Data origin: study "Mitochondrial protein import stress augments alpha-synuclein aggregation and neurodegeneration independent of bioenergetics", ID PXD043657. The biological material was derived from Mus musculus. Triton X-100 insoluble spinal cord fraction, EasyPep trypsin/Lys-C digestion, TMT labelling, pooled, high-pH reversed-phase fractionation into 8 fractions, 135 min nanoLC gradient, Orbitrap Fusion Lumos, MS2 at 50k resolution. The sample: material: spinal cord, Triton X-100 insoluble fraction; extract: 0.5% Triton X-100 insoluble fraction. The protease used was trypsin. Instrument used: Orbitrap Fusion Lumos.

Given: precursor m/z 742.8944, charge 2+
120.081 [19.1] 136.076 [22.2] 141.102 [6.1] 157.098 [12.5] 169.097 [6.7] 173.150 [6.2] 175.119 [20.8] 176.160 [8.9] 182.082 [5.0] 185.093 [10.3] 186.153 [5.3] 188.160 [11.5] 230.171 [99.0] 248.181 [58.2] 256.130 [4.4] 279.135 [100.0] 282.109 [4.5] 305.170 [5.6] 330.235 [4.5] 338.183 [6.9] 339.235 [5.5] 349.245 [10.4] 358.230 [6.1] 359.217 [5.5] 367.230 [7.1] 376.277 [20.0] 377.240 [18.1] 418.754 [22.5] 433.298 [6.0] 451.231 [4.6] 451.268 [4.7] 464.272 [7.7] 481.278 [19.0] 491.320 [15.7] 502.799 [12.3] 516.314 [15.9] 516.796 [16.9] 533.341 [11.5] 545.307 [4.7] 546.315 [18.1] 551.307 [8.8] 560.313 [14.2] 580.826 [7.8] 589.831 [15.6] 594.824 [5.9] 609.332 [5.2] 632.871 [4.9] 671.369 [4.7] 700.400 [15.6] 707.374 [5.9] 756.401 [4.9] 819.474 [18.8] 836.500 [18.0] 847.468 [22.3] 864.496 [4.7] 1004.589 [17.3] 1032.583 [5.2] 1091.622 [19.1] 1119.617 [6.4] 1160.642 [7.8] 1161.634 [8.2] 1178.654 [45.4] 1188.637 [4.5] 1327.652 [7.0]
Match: (+229.16)-FRPSFPASSPY
Confidence: 0.99
Mods: a TMT 6/10/11-plex tag on the N-terminus; Elemental formula: C68[13C]4H102N15[15N]O18; Calculated monoisotopic mass: 1483.7663 Da; Precursor mass error: +5.4 ppm; Intensity explained: 52%; Measured neutral mass: 1483.774 Da; Cleavage: one end was not made by the enzyme; Order taken from the database: P3-F5
Ions assigned:
120.081 [19.1][imm. F] 136.076 [22.2][imm. Y] 141.102 [6.1][unknown] 157.098 [12.5][unknown] 169.097 [6.7][unknown] 173.150 [6.2][unknown] 175.119 [20.8][unknown] 176.160 [8.9][unknown] 182.082 [5.0][y1] 185.093 [10.3][unknown] 186.153 [5.3][unknown] 188.160 [11.5][unknown] 230.171 [99.0][intact tag] 248.181 [58.2][unknown] 256.130 [4.4][int(PAS)] 279.135 [100.0][y2] 282.109 [4.5][unknown] 305.170 [5.6][unknown] 330.235 [4.5][unknown] 338.183 [6.9][unknown] 339.235 [5.5][unknown] 349.245 [10.4][a1] 358.230 [6.1][unknown] 359.217 [5.5][unknown] 367.230 [7.1][unknown] 376.277 [20.0][unknown] 377.240 [18.1][b1] 418.754 [22.5][unknown] 433.298 [6.0][unknown] 451.231 [4.6][unknown] 451.268 [4.7][unknown] 464.272 [7.7][unknown] 481.278 [19.0][b6²⁺] 491.320 [15.7][unknown] 502.799 [12.3][unknown] 516.314 [15.9][b2-NH3] 516.796 [16.9][b7²⁺] 533.341 [11.5][b2] 545.307 [4.7][unknown] 546.315 [18.1][unknown] 551.307 [8.8][b8-H2O²⁺] 560.313 [14.2][b8²⁺] 580.826 [7.8][unknown] 589.831 [15.6][unknown] 594.824 [5.9][b9-H2O²⁺] 609.332 [5.2][unknown] 632.871 [4.9][unknown] 671.369 [4.7][unknown] 700.400 [15.6][b4-NH3] 707.374 [5.9][unknown] 756.401 [4.9][unknown] 819.474 [18.8][unknown] 836.500 [18.0][a5] 847.468 [22.3][b5-NH3] 864.496 [4.7][b5] 1004.589 [17.3][a7] 1032.583 [5.2][b7] 1091.622 [19.1][a8] 1119.617 [6.4][b8] 1160.642 [7.8][unknown] 1161.634 [8.2][unknown] 1178.654 [45.4][unknown] 1188.637 [4.5][b9-H2O] 1327.652 [7.0][unknown]